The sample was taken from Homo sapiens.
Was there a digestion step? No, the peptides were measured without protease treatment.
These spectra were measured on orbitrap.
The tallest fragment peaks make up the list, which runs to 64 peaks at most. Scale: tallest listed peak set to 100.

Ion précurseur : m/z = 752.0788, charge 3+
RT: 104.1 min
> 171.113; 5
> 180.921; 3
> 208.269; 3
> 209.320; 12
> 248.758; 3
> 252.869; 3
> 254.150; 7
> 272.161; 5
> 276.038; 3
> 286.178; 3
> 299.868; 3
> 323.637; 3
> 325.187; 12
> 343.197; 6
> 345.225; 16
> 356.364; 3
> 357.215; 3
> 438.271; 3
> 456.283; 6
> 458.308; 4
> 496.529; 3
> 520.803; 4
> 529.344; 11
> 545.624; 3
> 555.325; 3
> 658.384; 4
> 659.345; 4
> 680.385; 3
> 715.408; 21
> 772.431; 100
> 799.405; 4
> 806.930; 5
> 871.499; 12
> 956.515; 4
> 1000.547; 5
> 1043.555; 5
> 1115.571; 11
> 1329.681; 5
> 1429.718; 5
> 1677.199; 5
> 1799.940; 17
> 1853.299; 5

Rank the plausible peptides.
AVTALWGKVNVDEVGGEALGRL
ID confidence: 99%

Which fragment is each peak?
y8 (772.431), y7 (715.408), y3 (345.225), y9 (871.499), b4-H2O (325.187), y5 (529.344), y11 (1115.571), b3-H2O (254.150), b5 (456.283), b4 (343.197), y10 (1000.547), b3 (272.161), y16 2+ (806.930), b2 (171.113), y18 2+ (956.515), y4 (458.308), b10 2+ (520.803), y6 (658.384), b5-H2O (438.271), int(TAL) (286.178)

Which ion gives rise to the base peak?
m/z 772.431 is due to y8, that is, the last 8 residues (GGEALGRL), charge 1+.

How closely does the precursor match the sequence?
The m/z should be 752.0779 in theory, so the error is +1.3 ppm.

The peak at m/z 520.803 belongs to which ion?
The peak at m/z 520.803 belongs to b10 2+, i.e. the first 10 residues (AVTALWGKVN), charge 2+.